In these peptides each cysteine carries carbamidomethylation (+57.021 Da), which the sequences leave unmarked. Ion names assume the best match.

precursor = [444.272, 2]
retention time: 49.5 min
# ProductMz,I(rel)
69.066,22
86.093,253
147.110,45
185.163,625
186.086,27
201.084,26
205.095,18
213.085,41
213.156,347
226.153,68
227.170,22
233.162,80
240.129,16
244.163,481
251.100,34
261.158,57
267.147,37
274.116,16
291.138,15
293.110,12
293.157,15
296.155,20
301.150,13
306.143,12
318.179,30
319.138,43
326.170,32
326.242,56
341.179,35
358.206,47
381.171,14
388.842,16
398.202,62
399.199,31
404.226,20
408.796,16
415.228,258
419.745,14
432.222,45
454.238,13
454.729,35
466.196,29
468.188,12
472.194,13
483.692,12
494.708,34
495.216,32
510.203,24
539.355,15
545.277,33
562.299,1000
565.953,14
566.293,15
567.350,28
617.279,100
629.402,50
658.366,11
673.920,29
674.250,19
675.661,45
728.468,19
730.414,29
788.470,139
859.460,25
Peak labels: 244.163 = y2, 358.206 = y3, 415.228 = y4, 562.299 = y5, 788.470 = y7, 213.156 = b2, 326.242 = b3, 226.153 = y2-H2O, 341.179 = y3-NH3, 398.202 = y4-NH3, 545.277 = y5-NH3, 658.366 = y6-NH3, 185.163 = a2, 205.095 = int FG, 233.162 = int IF-CO, 261.158 = int IF, 318.179 = int IFG, 319.138 = int FGN, 432.222 = int IFGN
Peptide matches: {"VIIFGNPK": "confident"}
Calculated monoisotopic mass: 886.5276 Da | Backbone bonds with an ion: 6 of 7 | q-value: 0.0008 | Taxon: Cuniculiplasma divulgatum | Measured neutral mass: 886.529 Da

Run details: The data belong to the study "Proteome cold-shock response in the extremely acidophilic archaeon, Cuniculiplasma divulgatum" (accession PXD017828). The biological material was derived from Cuniculiplasma divulgatum. Conditions of this sample: strain: S5 (JCM 30642T); material: cells; medium: modified DSMZ medium 88. The protein sample was treated with trypsin for digestion.